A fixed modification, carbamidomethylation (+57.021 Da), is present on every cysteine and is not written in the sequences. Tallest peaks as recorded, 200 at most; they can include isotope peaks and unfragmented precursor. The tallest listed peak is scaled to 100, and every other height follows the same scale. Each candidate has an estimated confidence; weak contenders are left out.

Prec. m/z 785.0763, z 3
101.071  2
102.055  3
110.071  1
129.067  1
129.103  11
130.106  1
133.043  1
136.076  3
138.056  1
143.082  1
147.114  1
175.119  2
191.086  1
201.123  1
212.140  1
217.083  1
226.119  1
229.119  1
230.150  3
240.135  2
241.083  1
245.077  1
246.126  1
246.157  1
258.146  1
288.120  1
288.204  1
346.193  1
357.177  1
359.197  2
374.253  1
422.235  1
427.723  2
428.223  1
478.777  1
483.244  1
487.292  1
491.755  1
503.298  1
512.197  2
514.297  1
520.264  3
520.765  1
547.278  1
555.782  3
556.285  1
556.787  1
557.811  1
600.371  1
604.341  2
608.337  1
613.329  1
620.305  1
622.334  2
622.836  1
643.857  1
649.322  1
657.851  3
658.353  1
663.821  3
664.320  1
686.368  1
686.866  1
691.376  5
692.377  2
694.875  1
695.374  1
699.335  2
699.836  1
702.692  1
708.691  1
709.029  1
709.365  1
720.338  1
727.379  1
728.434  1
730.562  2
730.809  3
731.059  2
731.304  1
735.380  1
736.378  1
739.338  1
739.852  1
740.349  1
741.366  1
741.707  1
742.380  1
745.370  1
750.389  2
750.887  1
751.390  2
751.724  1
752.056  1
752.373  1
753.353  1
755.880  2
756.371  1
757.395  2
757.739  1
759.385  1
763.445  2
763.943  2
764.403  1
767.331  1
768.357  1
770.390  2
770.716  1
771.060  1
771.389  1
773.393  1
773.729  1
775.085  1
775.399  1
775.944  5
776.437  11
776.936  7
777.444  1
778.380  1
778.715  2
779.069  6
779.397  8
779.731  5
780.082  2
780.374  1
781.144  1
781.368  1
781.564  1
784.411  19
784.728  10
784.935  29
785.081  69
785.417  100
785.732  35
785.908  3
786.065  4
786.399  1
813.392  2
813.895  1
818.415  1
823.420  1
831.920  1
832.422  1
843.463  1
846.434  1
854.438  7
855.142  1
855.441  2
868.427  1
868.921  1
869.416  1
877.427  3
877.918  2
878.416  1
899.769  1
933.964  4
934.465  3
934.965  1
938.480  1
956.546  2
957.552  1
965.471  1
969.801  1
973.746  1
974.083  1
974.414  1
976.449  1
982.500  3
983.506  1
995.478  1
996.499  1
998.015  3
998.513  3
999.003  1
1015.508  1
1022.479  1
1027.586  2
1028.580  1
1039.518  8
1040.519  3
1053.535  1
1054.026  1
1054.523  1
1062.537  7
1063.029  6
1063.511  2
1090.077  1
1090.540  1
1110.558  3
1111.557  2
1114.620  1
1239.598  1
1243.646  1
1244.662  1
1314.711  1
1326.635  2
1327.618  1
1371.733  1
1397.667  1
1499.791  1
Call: TKEKLQDIASEAGQYSTEKAR
Chance of being right: 99%
Alternative assignments: none in contention
Chemical formula: C99H165N29O37 | Monoisotopic mass: 2352.1921 Da | Precursor mass error: +6.3 ppm | Explained intensity: 31% | Bond coverage: 20 of 20 | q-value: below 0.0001 | Neutral mass: 2352.207 Da | Order taken from the database: none
Fragment matches:
779.397,prec-H2O^3+i
1039.518,y9
854.438,y7
1062.537,y19^2
779.069,prec-H2O^3
691.376,y6
779.731,prec-H2O^3+2i
933.964,y17^2
1110.558,y10
230.150,b2
934.465,y17^2+i
998.513,y18^2+i
998.015,y18^2
136.076,imm(Y)
102.055,imm(E)
555.782,y10^2
877.427,y16^2
520.264,y9^2
657.851,b12^2
982.500,y8
663.821,y12^2
1040.519,y9+i
750.389,b14^2
175.119,y1
855.441,y7+i
1326.635,y12
699.335,y13^2
813.392,y15^2
359.197,b3
1027.586,b9
101.071,imm(Q)
622.334,b11^2
1111.557,y10+i
755.880,y14^2
692.377,y6+i
240.135,internal KE-H2O
604.341,y5
751.390,y20^3
956.546,b8
427.723,y7^2
664.320,y12^2+i
751.724,y20^3+i
1243.646,b11
1239.598,y11
843.463,b7
831.920,b15^2
1397.667,y13
750.887,b14^2+i
813.895,y15^2+i
622.836,b11^2+i
699.836,y13^2+i
658.353,b12^2+i
556.285,y10^2+i
201.123,internal DI-CO
708.691,y19^3
686.368,b13^2
374.253,y3
600.371,b5
1053.535,y19-H2O^2
487.292,b4
217.083,internal SE
934.965,y17^2+2i
868.921,y16-NH3^2
1314.711,b12
709.029,y19^3+i
520.765,y9^2+i
728.434,b6
491.755,y8^2
246.157,y2
752.056,y20^3+2i
1022.479,y9-NH3
129.067,internal AG
428.223,y7^2+i
613.329,b11-H2O^2
212.140,b2-H2O
503.298,y4
620.305,y11^2
832.422,b15^2+i
1371.733,b13
823.420,b15-NH3^2
983.506,y8+i
288.120,internal ASE
1114.620,b10
514.297,b9^2
869.416,y16-NH3^2+i
556.787,y10^2+2i
709.365,y19^3+2i
478.777,b8^2
957.552,b8+i
868.427,y16-H2O^2
258.146,internal KE
229.119,internal DI
557.811,b10^2
965.471,y8-NH3
483.244,y8-NH3^2
422.235,b7^2
346.193,y6^2
686.866,b13^2+i
547.278,y10-NH3^2
357.177,internal LQD
1499.791,b14

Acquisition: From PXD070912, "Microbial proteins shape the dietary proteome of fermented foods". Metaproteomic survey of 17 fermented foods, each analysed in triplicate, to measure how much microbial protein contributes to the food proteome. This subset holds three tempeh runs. The sample: material: tempeh; extract: SDS lysate, S-Trap tryptic peptides. Protease: trypsin. How were the spectra acquired? On Orbitrap Exploris 480, using HCD.